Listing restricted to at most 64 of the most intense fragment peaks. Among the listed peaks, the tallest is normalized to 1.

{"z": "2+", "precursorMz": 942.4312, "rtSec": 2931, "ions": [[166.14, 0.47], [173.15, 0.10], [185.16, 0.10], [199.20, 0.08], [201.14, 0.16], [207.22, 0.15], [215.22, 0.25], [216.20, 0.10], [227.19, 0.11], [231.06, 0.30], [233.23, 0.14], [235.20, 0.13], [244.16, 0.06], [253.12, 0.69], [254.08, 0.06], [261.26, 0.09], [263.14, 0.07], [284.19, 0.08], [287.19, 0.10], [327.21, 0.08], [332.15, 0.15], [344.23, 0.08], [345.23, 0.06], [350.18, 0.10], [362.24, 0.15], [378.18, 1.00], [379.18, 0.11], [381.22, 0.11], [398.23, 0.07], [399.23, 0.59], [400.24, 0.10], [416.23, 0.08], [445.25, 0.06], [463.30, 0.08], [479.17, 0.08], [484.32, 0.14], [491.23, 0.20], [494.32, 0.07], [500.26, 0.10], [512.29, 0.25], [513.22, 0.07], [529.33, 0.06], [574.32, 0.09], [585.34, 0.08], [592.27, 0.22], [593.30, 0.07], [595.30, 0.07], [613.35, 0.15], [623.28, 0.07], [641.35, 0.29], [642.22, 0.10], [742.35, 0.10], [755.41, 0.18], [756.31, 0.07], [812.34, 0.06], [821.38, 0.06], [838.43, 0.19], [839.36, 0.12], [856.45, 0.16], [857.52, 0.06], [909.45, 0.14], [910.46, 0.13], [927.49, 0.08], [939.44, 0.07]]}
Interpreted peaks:
* 166.14 = y1
* 253.12 = y2
* 231.06 = b2
* 378.18 = b3
* 491.23 = b4
* 592.27 = b5
* 574.32 = b5-18
* 350.18 = a3
* 463.30 = a4
* 379.18 = b3+i
* 593.30 = b5+i
Leading candidate: DDFITPEGDIENTAISF
Reliability: highly likely
Formula: C83H122N18O32; Calculated mass: 1882.8473 Da; Mass error: +0.3 ppm; Share of listed intensity explained: 35%; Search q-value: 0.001; Source protein: Hemocytin isoform X1 (LOC411597, A0A7M7GRN2); Species: Apis mellifera; Measured neutral mass: 1882.848 Da; Termini: one end was not made by the enzyme

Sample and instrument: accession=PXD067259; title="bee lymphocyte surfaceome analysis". The sample was obtained from Apis mellifera. Conditions of this sample: material: hemocytes; extract: cell-surface tryptic shaving peptides. The proteins had been digested by trypsin. Run on Orbitrap Exploris 240, fragmented with HCD. Fragments were measured at unit resolution, so match them within 0.5 m/z.